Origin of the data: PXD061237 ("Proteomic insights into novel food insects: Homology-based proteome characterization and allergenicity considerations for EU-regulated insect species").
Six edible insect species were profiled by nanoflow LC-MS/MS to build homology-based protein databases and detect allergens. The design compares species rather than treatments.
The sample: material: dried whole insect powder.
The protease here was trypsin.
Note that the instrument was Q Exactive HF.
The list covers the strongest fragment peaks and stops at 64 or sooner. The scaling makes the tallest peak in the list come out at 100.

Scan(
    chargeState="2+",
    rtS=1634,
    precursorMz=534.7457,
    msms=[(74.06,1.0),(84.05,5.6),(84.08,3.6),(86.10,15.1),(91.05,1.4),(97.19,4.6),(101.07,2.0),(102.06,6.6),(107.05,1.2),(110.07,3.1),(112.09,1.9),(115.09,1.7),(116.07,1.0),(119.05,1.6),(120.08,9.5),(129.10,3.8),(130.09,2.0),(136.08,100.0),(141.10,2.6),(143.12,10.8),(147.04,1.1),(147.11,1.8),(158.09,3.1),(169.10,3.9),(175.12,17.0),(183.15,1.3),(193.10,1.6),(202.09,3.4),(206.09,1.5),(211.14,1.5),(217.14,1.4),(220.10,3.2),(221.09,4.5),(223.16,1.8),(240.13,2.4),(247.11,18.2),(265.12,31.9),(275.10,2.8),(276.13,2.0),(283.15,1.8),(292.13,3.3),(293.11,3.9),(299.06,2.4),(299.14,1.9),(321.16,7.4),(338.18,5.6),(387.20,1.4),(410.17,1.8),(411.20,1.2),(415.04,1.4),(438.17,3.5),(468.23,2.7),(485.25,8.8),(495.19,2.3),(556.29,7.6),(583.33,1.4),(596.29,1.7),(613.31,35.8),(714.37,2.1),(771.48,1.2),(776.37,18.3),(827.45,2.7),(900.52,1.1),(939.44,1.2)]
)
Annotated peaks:
y1: 175.12
y2: 338.18
y3: 485.25
y4: 556.29
y5: 613.31
y6: 776.37
y7: 939.44
b2: 293.11
y1-17: 158.09
y2-17: 321.16
y3-17: 468.23
b2-18: 275.10
b3-18: 438.17
b4-18: 495.19
a1: 102.06
a2: 265.12
internal-YG-28: 193.10
internal-YG: 221.09
internal-GAF: 276.13
internal-YGA: 292.13
immonium E-18: 84.05
immonium R-17: 112.09
immonium F: 120.08
immonium Y: 136.08
Suggested sequence: EYYGAFYR [99%]
Chemical formula: C52H65N11O14 | Calculated mass: 1067.4712 Da | Backbone bonds with an ion: 7 of 7 | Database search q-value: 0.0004